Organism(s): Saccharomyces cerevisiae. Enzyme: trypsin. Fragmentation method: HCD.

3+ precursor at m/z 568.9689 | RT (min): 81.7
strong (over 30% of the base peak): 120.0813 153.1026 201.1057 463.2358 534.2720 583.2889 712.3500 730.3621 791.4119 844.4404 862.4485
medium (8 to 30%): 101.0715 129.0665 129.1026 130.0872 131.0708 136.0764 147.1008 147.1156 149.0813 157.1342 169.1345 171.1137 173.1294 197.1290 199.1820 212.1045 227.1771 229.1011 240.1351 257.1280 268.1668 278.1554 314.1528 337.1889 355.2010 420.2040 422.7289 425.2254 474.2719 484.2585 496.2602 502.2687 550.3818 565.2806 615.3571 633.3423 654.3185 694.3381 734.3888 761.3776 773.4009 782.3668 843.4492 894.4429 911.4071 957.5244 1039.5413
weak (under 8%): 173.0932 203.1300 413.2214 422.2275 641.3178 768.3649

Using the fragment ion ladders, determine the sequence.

The neutral mass calculated from the precursor m/z 568.9689 and charge 3+ is 1703.885 Da.

The y-ion series, read from the C-terminus, with a start of 19.018 (water plus a proton):
y1 147.1156: +128.0978 = K
y2 278.1554: +131.0398 = M
y4 463.2358: +185.0804 = possibly A + N, or G + Q (order not shown)
y5 534.2720: +71.0362 = A
y6 633.3423: +99.0703 = V
y7 734.3888: +101.0465 = T
y8 791.4119: +57.0231 = G
y9 862.4485: +71.0366 = A
MH+ exceeds the last y ion by 842.44, corresponding to a stretch of undetermined residues

b series, read from the N-terminus, beginning at a proton (1.007):
b2 229.1011: +228.0938 = possibly D + L/I, or E + V, or M + P, or N + N (order not shown)
b4 425.2254: +196.1243 = possibly P + V (order not shown)
b5 496.2602: +71.0348 = A
b6 583.2889: +87.0287 = S
b7 730.3621: +147.0732 = F
b8 843.4492: +113.0871 = L/I

Putting the steps together: <228.0938><196.1243>ASFLAGTVA<185.0804>MK. This is not a full sequence. Mass does not tell L from I, so L stands for either.

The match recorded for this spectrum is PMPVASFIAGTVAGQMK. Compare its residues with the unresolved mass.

228.0938: PM, 228.093 by calculation
196.1243: PV, 196.121 by calculation
185.0804: GQ, 185.080 by calculation
Peptide mass: 1703.874 Da (calculated).

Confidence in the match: 99%
Fragment matches: y1 +K = 147.1156; y2 +M = 278.1554; y4 +GQ = 463.2358; y5 +A = 534.2720; y6 +V = 633.3423; y7 +T = 734.3888; y8 +G = 791.4119; y9 +A = 862.4485; b2 +PM = 229.1011; b4 +PV = 425.2254; b5 +A = 496.2602; b6 +S = 583.2889; b7 +F = 730.3621; b8 +I = 843.4492; y1-H2O = 129.1026; y1-NH3 = 130.0872; y8-H2O = 773.4009; y9-H2O = 844.4404; y10-H2O = 957.5244; b6-H2O = 565.2806; b7-H2O = 712.3500; a2 = 201.1057; internal-AG = 129.0665; internal-PV-CO = 169.1345; internal-VA = 171.1137; internal-PV = 197.1290; internal-AGQ = 257.1280; internal-PVA = 268.1668; internal-PVAS = 355.2010; internal-PVASF = 502.2687; internal-PVASFI = 615.3571; immonium Q = 101.0715; immonium F = 120.0813